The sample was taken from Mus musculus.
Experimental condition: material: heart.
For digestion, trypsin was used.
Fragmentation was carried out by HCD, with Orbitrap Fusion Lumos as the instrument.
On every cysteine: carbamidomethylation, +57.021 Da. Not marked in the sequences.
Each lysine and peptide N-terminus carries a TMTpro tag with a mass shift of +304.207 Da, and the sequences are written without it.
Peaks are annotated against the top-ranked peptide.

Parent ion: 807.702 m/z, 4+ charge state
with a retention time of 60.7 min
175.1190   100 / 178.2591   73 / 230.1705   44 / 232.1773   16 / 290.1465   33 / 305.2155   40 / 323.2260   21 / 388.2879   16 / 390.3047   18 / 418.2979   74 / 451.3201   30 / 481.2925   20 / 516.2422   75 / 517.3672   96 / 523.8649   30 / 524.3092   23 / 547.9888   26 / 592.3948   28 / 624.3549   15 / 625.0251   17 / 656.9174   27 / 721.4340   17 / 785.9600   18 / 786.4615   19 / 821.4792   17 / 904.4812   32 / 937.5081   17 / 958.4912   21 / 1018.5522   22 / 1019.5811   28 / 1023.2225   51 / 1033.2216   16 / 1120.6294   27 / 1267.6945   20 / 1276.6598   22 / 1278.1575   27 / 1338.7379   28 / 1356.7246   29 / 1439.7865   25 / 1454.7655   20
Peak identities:
175.1190  y1
290.1465  y2
516.2422  y4
1019.5811  y6
1120.6294  y7
1267.6945  y8
1338.7379  y9
1439.7865  y10
958.4912  y14++
904.4812  y18+++
937.5081  y19+++
418.2979  b1
517.3672  b2
523.8649  b4++
592.3948  b5++
656.9174  b6++
721.4340  b7++
481.2925  b7+++
785.9600  b8++
524.3092  b8+++
821.4792  b9++
547.9888  b9+++
390.3047  a1
305.2155  intact tag
786.4615  b8++ iso1
Leading candidate: LVPKHEEEAFTAFTAKPEDR
Assignment confidence: 99%
Mods: only the fixed ones | Chemical formula: C128[13C]21H234N30[15N]6O42 | Theoretical neutral mass: 3226.7808 Da | Explained intensity: 67% | Cleavages seen: 16 of 19 | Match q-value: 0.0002 | Protein match: Small ribosomal subunit protein mS34 (Mrps34, Q9JIK9) | Position in protein: 141-160 | Measured neutral mass: 3226.779 Da | Order not shown by the fragments: P3-K4, A15-K16, P17-E18